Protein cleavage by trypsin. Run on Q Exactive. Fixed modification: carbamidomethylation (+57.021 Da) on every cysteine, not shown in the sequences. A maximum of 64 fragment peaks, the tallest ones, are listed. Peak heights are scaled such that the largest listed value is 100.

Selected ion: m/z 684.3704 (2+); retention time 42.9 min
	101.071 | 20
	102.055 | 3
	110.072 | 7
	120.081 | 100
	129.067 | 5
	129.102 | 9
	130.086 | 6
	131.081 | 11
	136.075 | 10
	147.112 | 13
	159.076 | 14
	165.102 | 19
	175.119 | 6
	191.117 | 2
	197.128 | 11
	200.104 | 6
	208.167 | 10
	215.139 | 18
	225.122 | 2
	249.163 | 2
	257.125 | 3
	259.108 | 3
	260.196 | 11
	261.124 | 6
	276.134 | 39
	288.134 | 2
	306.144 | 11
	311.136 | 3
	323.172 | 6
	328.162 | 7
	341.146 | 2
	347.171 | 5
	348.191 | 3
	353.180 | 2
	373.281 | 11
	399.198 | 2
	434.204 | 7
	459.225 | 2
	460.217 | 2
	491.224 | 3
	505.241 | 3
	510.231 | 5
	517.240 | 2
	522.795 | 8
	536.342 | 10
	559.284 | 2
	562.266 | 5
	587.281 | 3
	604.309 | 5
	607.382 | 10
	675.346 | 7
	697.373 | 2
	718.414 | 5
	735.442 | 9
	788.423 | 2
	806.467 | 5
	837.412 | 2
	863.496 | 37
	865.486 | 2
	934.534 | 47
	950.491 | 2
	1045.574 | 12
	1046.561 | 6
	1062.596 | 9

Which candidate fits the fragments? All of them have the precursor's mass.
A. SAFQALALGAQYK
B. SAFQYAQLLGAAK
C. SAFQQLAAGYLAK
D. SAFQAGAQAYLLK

Choose D, SAFQAGAQAYLLK.

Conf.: 99%
Peak annotations:
y1: 147.112
y2: 260.196
y3: 373.281
y4: 536.342
y5: 607.382
y6: 735.442
y7: 806.467
y8: 863.496
y9: 934.534
y10: 1062.596
b2: 159.076
b3: 306.144
b4: 434.204
b5: 505.241
b6: 562.266
y1-H2O: 129.102
y1-NH3: 130.086
y6-NH3: 718.414
y10-NH3: 1045.574
b3-H2O: 288.134
a2: 131.081
int. AG: 129.067
int. QA: 200.104
int. QAG: 257.125
int. FQ: 276.134
int. QAGA: 328.162
int. AFQ: 347.171
int. AYL: 348.191
Imm-Q: 101.071
Imm-F: 120.081
Imm-Y: 136.075